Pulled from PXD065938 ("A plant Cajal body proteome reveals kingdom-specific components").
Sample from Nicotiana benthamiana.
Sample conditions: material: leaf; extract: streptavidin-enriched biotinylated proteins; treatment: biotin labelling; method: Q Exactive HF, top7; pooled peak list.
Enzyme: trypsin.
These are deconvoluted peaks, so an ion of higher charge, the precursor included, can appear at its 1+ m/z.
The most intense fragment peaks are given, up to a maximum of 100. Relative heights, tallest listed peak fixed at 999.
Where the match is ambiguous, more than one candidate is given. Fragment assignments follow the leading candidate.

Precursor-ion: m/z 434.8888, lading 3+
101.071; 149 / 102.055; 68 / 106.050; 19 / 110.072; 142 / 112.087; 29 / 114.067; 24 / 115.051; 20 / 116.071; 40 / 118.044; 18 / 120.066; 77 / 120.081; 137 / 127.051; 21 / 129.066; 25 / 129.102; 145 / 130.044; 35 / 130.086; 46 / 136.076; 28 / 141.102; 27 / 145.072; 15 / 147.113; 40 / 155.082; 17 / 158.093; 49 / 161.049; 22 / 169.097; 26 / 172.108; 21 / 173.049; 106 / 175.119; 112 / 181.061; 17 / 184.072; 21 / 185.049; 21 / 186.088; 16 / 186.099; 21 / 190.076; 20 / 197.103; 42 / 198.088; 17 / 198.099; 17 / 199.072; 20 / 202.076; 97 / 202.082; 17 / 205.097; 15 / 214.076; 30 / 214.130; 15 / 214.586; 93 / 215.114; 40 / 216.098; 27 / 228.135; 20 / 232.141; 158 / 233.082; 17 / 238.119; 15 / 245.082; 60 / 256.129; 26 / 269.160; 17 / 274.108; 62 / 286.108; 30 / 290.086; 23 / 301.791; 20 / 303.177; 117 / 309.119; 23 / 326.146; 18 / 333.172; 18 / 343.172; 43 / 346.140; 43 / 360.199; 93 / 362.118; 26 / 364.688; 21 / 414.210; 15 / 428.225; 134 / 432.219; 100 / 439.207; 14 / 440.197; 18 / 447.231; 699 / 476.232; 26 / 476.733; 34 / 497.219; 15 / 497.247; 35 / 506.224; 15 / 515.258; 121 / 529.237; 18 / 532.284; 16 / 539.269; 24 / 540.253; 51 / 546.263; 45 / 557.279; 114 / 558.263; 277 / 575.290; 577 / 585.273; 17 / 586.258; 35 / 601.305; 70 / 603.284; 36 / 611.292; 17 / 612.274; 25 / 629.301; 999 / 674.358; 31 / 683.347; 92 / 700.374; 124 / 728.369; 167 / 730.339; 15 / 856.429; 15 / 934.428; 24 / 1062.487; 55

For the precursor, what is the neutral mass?
1301.645 Da. Working: subtract the proton mass 1.00728 from the m/z, then multiply by 3.

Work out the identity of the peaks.
175.119 [y1 +R], 232.141 [y2 +G], 360.199 [y3 +Q], 447.231 [y4 +S], 575.290 [y5 +Q], 674.358 [y6 +V], 214.130 [b2 +GR], 428.225 [b4 +VD], 515.258 [b5 +S], 629.301 [b6 +N], 728.369 [b7 +V], 364.688 [b7^2], 856.429 [b8 +Q], 158.093 [y1-NH3], 215.114 [y2-NH3], 343.172 [y3-NH3], 557.279 [y5-H2O], 558.263 [y5-NH3], 197.103 [b2-NH3], 497.247 [b5-H2O], 611.292 [b6-H2O], 612.274 [b6-NH3], 601.305 [a6], 700.374 [a7], 184.072 [internal SN-H2O], 186.088 [internal QG], 198.088 [internal QS-H2O], 202.082 [internal SN], 216.098 [internal QS], 228.135 [internal VQ], 101.071 [Imm-Q], 112.087 [Imm-R-NH3]

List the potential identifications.
GRVDSNVQSQGR 99%

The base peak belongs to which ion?
Identity of m/z 629.301: b6 - the first 6 residues (GRVDSN), charge 1+.

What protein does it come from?
Eukaryotic translation initiation factor isoform 4G-1-like isoform X2 (LOC104244756, A0A1U7YI86, Nicotiana sylvestris), residues 100 to 111.

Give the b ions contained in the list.
b2, b4, b5, b6, b7 and b8.